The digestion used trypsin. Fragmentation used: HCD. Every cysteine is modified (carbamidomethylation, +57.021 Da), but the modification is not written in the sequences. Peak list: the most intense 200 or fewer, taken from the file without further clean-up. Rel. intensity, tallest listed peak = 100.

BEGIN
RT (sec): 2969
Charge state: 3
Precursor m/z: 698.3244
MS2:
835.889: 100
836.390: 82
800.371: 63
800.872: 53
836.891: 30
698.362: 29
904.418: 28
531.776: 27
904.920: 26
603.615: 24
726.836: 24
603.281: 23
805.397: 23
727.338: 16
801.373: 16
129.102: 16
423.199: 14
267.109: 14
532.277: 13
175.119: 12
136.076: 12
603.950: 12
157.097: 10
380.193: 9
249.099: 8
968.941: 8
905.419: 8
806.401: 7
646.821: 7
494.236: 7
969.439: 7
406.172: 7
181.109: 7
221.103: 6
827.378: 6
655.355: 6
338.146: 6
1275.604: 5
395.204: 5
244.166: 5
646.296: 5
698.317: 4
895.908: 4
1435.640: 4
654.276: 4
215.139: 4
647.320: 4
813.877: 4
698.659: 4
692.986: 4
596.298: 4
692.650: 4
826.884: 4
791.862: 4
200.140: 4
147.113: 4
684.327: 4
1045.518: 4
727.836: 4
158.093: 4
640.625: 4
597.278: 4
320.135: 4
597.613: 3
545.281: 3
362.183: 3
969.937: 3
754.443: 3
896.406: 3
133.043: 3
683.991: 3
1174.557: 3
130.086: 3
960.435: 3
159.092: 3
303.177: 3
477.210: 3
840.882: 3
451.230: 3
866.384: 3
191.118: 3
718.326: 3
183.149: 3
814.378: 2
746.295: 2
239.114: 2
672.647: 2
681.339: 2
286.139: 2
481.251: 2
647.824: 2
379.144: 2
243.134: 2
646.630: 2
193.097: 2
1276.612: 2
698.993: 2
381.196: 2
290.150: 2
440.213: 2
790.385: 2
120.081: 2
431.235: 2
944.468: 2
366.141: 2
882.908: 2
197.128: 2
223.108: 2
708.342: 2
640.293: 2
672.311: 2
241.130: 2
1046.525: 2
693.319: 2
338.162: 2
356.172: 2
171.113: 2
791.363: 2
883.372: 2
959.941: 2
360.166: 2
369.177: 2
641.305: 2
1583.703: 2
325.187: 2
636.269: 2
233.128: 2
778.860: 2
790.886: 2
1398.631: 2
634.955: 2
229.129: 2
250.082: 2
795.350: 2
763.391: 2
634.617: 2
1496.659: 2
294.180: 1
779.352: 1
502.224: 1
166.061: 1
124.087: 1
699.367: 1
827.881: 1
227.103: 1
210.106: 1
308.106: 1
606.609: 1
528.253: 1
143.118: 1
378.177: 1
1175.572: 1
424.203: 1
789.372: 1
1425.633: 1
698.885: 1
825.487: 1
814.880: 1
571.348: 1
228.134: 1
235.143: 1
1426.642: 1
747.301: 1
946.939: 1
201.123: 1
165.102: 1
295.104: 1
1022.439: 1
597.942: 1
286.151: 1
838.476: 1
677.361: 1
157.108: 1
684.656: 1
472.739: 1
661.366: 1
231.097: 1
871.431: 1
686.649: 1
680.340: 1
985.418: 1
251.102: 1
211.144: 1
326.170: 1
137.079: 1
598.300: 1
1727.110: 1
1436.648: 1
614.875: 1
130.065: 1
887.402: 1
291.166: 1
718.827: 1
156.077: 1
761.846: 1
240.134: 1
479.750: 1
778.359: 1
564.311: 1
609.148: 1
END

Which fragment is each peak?
175.12 y1, 303.18 y3, 431.24 y4, 545.28 y5, 708.34 y6, 805.40 y7, 481.25 y8²⁺, 531.78 y9²⁺, 596.30 y10²⁺, 646.82 y11²⁺, 726.84 y12²⁺, 800.37 y13²⁺, 835.89 y14²⁺, 904.42 y15²⁺, 603.28 y15³⁺, 968.94 y16²⁺, 646.30 y16³⁺, 157.10 b1, 286.14 b2, 423.20 b3, 494.24 b4, 641.31 b5, 895.91 b14²⁺, 157.11 y1-H2O, 158.09 y1-NH3, 229.13 y2-NH3, 286.15 y3-NH3, 528.25 y5-NH3, 944.47 y8-NH3, 472.74 y8-NH3²⁺, 1045.52 y9-NH3, 1174.56 y10-NH3, 1275.60 y11-NH3, 1435.64 y12-NH3, 718.33 y12-NH3²⁺, 791.36 y13-H2O²⁺, 791.86 y13-NH3²⁺, 826.88 y14-H2O²⁺, 827.38 y14-NH3²⁺, 960.44 y16-NH3²⁺, 129.10 a1, 395.20 a3, 692.65 prec-NH3³⁺, 231.10 TE internal, 239.11 EH-CO internal, 249.10 EH-H2O internal, 267.11 EH internal, 308.11 FC internal, 320.14 EHA-H2O internal, 338.15 EHA internal, 356.17 HAF internal, 379.14 AFC internal, 406.17 YNQ internal, 120.08 imm. F, 133.04 imm. C(cam), 136.08 imm. Y, 137.08 imm. Y M+1, 424.20 b3 M+1, 532.28 y9²⁺ M+1, 603.62 y15³⁺ M+1, 603.95 y15³⁺ M+2, 646.63 y16³⁺ M+1, 647.32 y11²⁺ M+1, 647.82 y11²⁺ M+2, 692.99 prec-NH3³⁺ M+1, 693.32 prec-NH3³⁺ M+2, 718.83 y12-NH3²⁺ M+1, 727.34 y12²⁺ M+1, 727.84 y12²⁺ M+2, 800.87 y13²⁺ M+1, 801.37 y13²⁺ M+2, 806.40 y7 M+1, 827.88 y14-NH3²⁺ M+1, 836.39 y14²⁺ M+1, 836.89 y14²⁺ M+2, 896.41 b14²⁺ M+1, 904.92 y15²⁺ M+1, 905.42 y15²⁺ M+2, 969.44 y16²⁺ M+1, 969.94 y16²⁺ M+2, 1046.53 y9-NH3 M+1, 1276.61 y11-NH3 M+1, 1436.65 y12-NH3 M+1

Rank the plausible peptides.
#1 (carb)-LEHAFCTETRPYNQGAR, 0.99